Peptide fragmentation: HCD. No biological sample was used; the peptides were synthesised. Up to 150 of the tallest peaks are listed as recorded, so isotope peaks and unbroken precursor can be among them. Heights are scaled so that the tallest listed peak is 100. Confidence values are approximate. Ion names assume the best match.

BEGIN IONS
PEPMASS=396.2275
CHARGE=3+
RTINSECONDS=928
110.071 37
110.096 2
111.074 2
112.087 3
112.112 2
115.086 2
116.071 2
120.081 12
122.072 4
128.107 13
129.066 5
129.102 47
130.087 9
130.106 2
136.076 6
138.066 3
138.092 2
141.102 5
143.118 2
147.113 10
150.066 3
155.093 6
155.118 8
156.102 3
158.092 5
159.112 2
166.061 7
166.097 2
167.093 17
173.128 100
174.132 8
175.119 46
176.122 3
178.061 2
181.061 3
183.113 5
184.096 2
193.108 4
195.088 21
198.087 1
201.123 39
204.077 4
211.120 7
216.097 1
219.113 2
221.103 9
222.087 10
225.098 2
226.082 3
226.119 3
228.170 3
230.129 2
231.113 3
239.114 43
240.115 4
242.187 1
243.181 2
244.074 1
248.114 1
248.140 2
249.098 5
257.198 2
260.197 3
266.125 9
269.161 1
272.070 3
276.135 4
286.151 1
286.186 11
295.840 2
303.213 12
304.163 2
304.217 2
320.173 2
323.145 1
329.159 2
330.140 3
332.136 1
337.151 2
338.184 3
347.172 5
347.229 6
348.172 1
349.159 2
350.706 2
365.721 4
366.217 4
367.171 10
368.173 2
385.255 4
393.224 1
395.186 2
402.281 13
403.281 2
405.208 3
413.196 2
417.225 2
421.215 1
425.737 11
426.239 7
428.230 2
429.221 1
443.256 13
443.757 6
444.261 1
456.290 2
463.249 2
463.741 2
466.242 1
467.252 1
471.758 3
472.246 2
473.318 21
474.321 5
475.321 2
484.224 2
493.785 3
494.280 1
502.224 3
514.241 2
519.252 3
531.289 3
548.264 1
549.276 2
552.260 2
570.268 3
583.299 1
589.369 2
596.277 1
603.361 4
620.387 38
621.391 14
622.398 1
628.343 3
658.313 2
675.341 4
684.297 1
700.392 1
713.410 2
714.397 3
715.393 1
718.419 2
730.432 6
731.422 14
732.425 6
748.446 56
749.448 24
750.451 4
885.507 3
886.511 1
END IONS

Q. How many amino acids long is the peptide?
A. 10 amino acid residues.

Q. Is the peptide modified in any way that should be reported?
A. No, there is none to report.

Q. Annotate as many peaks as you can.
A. y1+ +R 175.119, y2+ +K 303.213, y3+ +V 402.281, y4+ +A 473.318, y5+ +F 620.387, y6+ +Q 748.446, y7+ +H 885.507, y7++ 443.256, y7+++ 295.840, b2+ +TV 201.123, y1-NH3+ 158.092, y2-NH3+ 286.186, y3-NH3+ 385.255, y4-NH3+ 456.290, y5-NH3+ 603.361, y6-NH3+ 731.422, y6-NH3++ 366.217, b2-H2O+ 183.113, b4-H2O+ 421.215, b5-H2O+ 549.276, a2+ 173.128, internal TH-CO 211.120, internal FA 219.113, internal TH-H2O 221.103, internal VK 228.170, internal TH 239.114, internal QF-CO 248.140, internal HQ 266.125, internal QF 276.135, internal VTH-H2O 320.173, internal VTH 338.184, internal QFA 347.172, internal THQ-H2O 349.159, internal THQ 367.171, internal HQF 413.196, internal VTHQ 466.242, internal THQF 514.241, imm. H 110.071, imm. R-NH3 112.087, imm. F 120.081, imm. H 13C 111.074, a2+ 13C 174.132, y1+ 13C 176.122, internal TH 13C 240.115, y2+ 13C 304.217, internal QFA 13C 348.172, internal THQ 13C 368.173, y3+ 13C 403.281, y7++ 13C 443.757, y7++ 13C2 444.261, y4+ 13C 474.321, y4+ 13C2 475.321, y5+ 13C 621.391, y5+ 13C2 622.398, y6-NH3+ 13C 732.425, y6+ 13C 749.448, y6+ 13C2 750.451, y7+ 13C 886.511

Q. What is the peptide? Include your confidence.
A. TVTHQFAVKR [secure]